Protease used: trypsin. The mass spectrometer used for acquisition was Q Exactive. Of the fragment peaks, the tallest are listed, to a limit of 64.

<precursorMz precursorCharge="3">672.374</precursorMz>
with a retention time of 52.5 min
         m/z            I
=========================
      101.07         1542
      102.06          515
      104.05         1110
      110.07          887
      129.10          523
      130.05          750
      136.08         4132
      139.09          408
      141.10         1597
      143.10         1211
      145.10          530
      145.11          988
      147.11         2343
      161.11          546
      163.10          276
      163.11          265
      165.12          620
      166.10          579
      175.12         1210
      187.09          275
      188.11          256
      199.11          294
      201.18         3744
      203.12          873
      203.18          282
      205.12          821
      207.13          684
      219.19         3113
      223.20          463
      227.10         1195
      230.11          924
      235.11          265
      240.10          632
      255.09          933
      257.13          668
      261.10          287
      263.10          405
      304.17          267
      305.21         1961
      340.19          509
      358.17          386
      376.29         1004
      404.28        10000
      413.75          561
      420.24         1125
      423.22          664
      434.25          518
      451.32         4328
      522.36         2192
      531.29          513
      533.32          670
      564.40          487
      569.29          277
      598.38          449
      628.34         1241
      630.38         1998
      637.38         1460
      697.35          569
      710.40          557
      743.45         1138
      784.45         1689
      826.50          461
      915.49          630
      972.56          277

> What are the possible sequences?
(+304.21)-VPELTQQMFDAK(+304.21)
Estimated confidence: secure

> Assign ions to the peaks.
101.07 (immonium Q) | 102.06 (immonium E) | 104.05 (immonium M) | 305.21 (tag ion) | 340.19 (internal-PEL) | 376.29 (a1+) | 404.28 (b1+) | 451.32 (y1+) | 522.36 (y2+) | 569.29 (internal-PELTQ) | 630.38 (b3+) | 637.38 (y3+) | 697.35 (internal-PELTQQ) | 743.45 (b4+) | 784.45 (y4+) | 826.50 (b5-H2O+) | 915.49 (y5+) | 972.56 (b6+)